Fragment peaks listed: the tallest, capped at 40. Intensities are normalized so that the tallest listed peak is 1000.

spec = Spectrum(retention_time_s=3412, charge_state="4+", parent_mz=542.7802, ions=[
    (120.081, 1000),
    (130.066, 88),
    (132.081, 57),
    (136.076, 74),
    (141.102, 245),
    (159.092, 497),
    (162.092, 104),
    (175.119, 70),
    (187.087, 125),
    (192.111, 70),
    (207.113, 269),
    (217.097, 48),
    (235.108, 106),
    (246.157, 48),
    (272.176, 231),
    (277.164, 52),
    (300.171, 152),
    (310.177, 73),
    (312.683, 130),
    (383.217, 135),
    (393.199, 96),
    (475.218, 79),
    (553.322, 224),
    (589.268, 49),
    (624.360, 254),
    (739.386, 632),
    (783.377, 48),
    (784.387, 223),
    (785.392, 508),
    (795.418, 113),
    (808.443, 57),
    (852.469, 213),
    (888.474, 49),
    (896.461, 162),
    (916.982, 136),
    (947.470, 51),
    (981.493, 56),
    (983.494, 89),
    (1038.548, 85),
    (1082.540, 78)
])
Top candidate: FSTGGENRPAIWIDAGIHAR
ID confidence: 99%
Theoretical neutral mass: 2167.0923 Da; Bond coverage: 11 of 19; Taxon: Danio rerio; Residues the ladder does not order: F1-S2, G5-I11, G16-I17
Ion assignments: 175.119 = y1+, 246.157 = y2+, 383.217 = y3+, 192.111 = y3++, 553.322 = y5+, 277.164 = y5++, 624.360 = y6+, 312.683 = y6++, 739.386 = y7+, 852.469 = y8+, 1038.548 = y9+, 888.474 = y16++, 916.982 = y17++, 235.108 = b2+, 217.097 = b2-H2O+, 207.113 = a2+, 272.176 = int IW-CO, 300.171 = int IW, 120.081 = imm(F), 159.092 = imm(W)

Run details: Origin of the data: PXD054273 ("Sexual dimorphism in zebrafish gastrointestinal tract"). The sample was obtained from Danio rerio. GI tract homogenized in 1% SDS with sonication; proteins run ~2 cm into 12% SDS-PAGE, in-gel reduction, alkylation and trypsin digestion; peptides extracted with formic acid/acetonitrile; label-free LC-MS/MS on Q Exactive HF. Sample conditions: material: gastrointestinal tract. Digestion: trypsin. Data were collected with HCD fragmentation on Q Exactive HF.